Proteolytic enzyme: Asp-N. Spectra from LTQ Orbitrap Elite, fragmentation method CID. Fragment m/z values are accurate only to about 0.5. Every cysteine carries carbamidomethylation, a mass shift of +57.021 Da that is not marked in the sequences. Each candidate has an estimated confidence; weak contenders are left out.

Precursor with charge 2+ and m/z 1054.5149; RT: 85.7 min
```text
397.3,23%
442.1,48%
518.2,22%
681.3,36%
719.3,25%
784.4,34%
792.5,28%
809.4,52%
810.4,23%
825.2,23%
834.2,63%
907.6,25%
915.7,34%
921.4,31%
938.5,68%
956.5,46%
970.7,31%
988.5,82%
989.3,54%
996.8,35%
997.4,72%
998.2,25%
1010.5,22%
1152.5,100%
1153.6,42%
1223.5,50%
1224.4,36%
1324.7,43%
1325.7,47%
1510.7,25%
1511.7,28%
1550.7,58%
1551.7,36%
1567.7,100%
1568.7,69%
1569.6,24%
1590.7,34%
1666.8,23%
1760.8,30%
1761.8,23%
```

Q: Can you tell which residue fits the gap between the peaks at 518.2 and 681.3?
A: The gap comes to 163.1. The residue that fits is tyrosine (Y), residue mass 163.1.

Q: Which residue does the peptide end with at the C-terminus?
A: N (asparagine).

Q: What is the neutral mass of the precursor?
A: Subtract 1.00728 from the m/z and multiply the result by 2: 2107.015 Da.

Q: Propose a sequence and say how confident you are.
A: DYYVGGETATLEKYGLKSN (0.99)

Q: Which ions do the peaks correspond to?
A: 442.1 = b3; 518.2 = y5; 681.3 = y6; 784.4 = b7; 792.5 = y7-NH3; 809.4 = y7; 810.4 = y7 iso1; 825.2 = y16-H2O++; 834.2 = y16++; 915.7 = y17++; 938.5 = y8; 956.5 = b9; 997.4 = y18++; 1152.5 = y10; 1153.6 = y10 iso1; 1223.5 = y11; 1224.4 = y11 iso1; 1324.7 = y12; 1510.7 = y14; 1511.7 = y14 iso1; 1567.7 = y15; 1568.7 = y15 iso1; 1590.7 = b14; 1666.8 = y16; 1760.8 = b16; 1761.8 = b16 iso1

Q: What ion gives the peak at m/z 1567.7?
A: The annotation at m/z 1567.7 is y15, which stands for the last 15 residues (GGETATLEKYGLKSN), charge 1+.

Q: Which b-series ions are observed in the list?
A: b3, b7, b9, b14 and b16.